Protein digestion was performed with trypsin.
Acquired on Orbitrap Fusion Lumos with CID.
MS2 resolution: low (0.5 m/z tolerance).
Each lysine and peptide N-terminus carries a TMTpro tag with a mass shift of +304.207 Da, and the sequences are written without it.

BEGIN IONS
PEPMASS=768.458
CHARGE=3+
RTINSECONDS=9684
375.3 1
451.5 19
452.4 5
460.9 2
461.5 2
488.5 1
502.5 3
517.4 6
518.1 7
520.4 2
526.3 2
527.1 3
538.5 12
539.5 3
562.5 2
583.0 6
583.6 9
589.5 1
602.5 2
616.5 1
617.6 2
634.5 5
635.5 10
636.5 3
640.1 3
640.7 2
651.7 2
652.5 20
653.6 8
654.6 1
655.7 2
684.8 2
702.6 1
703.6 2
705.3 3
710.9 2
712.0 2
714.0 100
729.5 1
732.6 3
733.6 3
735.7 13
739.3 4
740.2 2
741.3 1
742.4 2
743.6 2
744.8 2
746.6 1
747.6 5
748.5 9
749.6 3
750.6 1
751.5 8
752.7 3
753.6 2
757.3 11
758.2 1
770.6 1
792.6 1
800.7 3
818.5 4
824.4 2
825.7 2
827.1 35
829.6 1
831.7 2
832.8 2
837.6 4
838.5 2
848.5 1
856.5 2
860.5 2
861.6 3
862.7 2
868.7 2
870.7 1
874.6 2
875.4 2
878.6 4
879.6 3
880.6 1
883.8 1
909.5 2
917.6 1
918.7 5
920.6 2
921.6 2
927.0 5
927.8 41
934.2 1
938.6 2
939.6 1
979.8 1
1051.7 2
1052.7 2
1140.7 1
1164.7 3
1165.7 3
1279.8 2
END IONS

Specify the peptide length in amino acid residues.
Residue count: 15.

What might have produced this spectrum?
GINTFTLLNFLINSK (secure, 99%)

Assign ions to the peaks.
y3 652.5, y1 451.5, y2 538.5, y3-NH3 635.5, y4-NH3 748.5, y3 isotope 653.6, b8++ 583.0, y3-H2O 634.5, y1 isotope 452.4, y4-H2O 747.6, y5 878.6, b5 837.6, y3-NH3 isotope 636.5, y2 isotope 539.5, y4-NH3 isotope 749.6, y5-NH3 861.6, y5 isotope 879.6, b8 1164.7, b9++ 640.1, b6-H2O 920.6, b5 isotope 838.5, y2-H2O 520.4, b7 1051.7, y5-NH3 isotope 862.7

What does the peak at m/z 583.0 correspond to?
The peak at m/z 583.0 is assigned to b8++, which represents the first 8 residues (GINTFTLL), charge 2+.